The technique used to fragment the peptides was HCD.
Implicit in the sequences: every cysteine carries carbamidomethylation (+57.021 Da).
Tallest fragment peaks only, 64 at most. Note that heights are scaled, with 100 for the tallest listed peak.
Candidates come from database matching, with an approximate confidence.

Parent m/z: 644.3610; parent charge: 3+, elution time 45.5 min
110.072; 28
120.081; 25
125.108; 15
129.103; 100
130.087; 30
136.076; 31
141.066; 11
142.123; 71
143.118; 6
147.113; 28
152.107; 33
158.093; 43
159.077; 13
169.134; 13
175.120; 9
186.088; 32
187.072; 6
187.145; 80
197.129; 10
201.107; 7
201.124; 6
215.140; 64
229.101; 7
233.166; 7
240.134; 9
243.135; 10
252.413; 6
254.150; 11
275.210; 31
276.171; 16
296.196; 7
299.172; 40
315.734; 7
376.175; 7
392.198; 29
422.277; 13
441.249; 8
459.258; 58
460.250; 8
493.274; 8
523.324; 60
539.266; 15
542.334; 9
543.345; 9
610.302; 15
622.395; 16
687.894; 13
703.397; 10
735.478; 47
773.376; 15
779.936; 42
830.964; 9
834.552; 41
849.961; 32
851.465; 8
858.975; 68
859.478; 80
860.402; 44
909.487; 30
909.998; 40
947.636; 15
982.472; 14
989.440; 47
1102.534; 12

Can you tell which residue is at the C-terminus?
K (lysine).

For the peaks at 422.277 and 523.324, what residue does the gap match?
Observed difference: 101.047. Matching residue: threonine (T). Residue mass: 101.048.

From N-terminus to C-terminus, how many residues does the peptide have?
Residues: 18.

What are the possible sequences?
LTGTGQDSSHLVLVTFKK, probability 0.99

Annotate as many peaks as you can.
{"immonium H": 110.07, "immonium F": 120.08, "y1-H2O": 129.10, "y1-NH3": 130.09, "internal TG-H2O": 141.07, "y1": 147.11, "internal GQ-CO": 158.09, "internal TG": 159.08, "internal GQ": 186.09, "a2": 187.15, "b2-H2O": 197.13, "internal VT": 201.12, "b2": 215.14, "b3-H2O": 254.15, "y2": 275.21, "internal FK": 276.17, "y3": 422.28, "y4": 523.32, "y5": 622.40, "y6": 735.48, "y14^2+": 779.94, "y7": 834.55, "y16-H2O^2+": 849.96, "y16^2+": 858.98, "y16^2+ isotope": 859.48, "y17^2+": 909.49, "y8": 947.64}